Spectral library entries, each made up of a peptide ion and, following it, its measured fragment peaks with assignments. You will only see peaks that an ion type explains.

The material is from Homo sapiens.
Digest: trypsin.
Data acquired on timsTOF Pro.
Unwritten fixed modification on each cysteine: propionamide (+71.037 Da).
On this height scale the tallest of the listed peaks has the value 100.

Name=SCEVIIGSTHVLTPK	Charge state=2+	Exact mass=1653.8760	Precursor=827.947
#mass, Relative intensity, assignment
234.093, 7, a(2)
244.164, 8, y(2)
345.213, 22, y(3)
363.137, 2, a(3)
391.130, 53, b(3)
403.164, 6, int. CEV
451.268, 2, int. THVL
458.304, 5, y(4)
462.203, 6, a(4)
472.188, 13, b(4)-H2O
490.198, 80, b(4)
516.250, 4, int. CEVI
557.363, 6, y(5)
575.284, 12, a(5)
583.350, 5, y(11)²⁺
585.274, 6, b(5)-H2O
603.283, 61, b(5)
632.879, 3, y(12)²⁺
633.381, 5, y(12)²⁺ M+1
688.369, 4, a(6)
694.427, 10, y(6)
698.346, 3, b(6)-H2O
716.365, 15, b(6)
773.380, 7, b(7)
795.474, 5, y(7)
882.508, 17, y(8)
939.526, 96, y(9)
1034.605, 3, y(10)-H2O
1052.608, 100, y(10)
1098.526, 4, b(10)
1165.690, 49, y(11)
1197.591, 7, b(11)
1264.758, 5, y(12)
1310.671, 8, b(12)
1393.801, 11, y(13)
1411.719, 19, b(13)
1654.889, 67, p
Probability: 0.99

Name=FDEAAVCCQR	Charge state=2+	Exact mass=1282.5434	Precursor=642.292
#mass, Relative intensity, assignment
263.102, 8, b(2)
316.116, 16, int. DEA
392.147, 17, b(3)
435.186, 6, a(4)
445.171, 6, b(4)-H2O
460.196, 4, y(3)-NH3
463.181, 14, b(4)
477.223, 18, y(3)
534.219, 13, b(5)
651.269, 65, y(4)
733.318, 4, y(5)-NH3
750.340, 75, y(5)
804.350, 4, y(6)-NH3
821.374, 100, y(6)
892.409, 31, y(7)
1021.453, 30, y(8)
1136.482, 26, y(9)
Probability: 0.90

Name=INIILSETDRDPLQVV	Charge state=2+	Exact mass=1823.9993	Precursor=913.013
#mass, Relative intensity, assignment
228.138, 20, b(2)
313.225, 11, a(3)
327.204, 8, y(3)-H2O
339.204, 15, int. PLQ
341.219, 100, b(3)
345.209, 8, y(3)
426.305, 15, a(4)
454.229, 12, int. DPLQ
454.302, 57, b(4)
550.354, 4, b(5)-NH3
555.352, 22, y(5)
567.388, 31, b(5)
627.329, 4, b(11)-NH3²⁺
627.834, 5, b(11)-NH3²⁺ M+1
636.412, 11, b(6)-H2O
652.379, 4, y(6)-H2O
653.360, 5, y(6)-NH3
654.420, 16, b(6)
670.378, 11, y(6)
684.363, 4, b(12)²⁺
740.904, 17, b(13)²⁺
783.463, 14, b(7)
826.482, 5, y(7)
867.485, 10, b(8)-NH3
903.989, 10, p-H2O²⁺
941.511, 7, y(8)
942.506, 7, y(8) M+1
1042.550, 15, y(9)
1155.632, 13, b(10)
1171.594, 37, y(10)
1241.612, 5, y(11)-NH3
1258.619, 41, y(11)
1270.660, 54, b(11)
1371.706, 30, y(12)
1480.789, 35, b(13)
1484.793, 4, y(13)
1590.847, 16, b(14)-H2O
1608.860, 6, b(14)
1707.923, 28, b(15)
Probability: 0.99